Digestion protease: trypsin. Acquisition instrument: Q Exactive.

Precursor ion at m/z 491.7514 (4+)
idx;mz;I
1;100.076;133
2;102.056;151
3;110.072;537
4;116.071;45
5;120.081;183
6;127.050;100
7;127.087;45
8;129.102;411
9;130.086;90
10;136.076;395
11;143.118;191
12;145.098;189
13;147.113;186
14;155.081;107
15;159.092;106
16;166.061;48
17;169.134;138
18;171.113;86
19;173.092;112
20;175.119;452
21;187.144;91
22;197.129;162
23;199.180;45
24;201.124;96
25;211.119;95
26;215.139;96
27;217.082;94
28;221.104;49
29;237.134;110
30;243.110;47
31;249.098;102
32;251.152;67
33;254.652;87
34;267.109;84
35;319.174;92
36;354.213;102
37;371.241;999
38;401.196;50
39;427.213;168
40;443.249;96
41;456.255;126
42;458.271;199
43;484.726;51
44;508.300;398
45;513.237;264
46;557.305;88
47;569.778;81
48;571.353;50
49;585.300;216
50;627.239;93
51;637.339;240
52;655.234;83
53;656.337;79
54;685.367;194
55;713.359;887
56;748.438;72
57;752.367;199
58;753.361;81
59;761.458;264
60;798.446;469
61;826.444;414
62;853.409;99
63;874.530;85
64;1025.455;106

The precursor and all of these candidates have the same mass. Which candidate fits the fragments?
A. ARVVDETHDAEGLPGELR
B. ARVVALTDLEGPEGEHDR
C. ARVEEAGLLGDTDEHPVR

It's C: ARVEEAGLLGDTDEHPVR. For the b and y ions, the match counts are 1 for A, 2 for B and 18 for C.

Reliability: 0.99
Fragment matches: {"371.241": "y3", "713.359": "b7", "110.072": "Imm-H", "798.446": "a8", "175.119": "y1", "826.444": "b8", "508.300": "y4", "513.237": "y9^2", "637.339": "y5", "585.300": "b5", "752.367": "y6", "685.367": "a7", "143.118": "int. GL-28", "427.213": "y7^2", "197.129": "int. PV", "102.056": "Imm-E", "169.134": "int. PV-28", "456.255": "b4", "1025.455": "y9", "354.213": "y3-17", "249.098": "int. EH-18", "853.409": "y7", "211.119": "b2-17", "217.082": "int. DT", "319.174": "y5^2", "557.305": "a5", "254.652": "y4^2", "171.113": "int. GL", "267.109": "int. EH", "569.778": "y10^2", "656.337": "b6", "484.726": "y8^2"}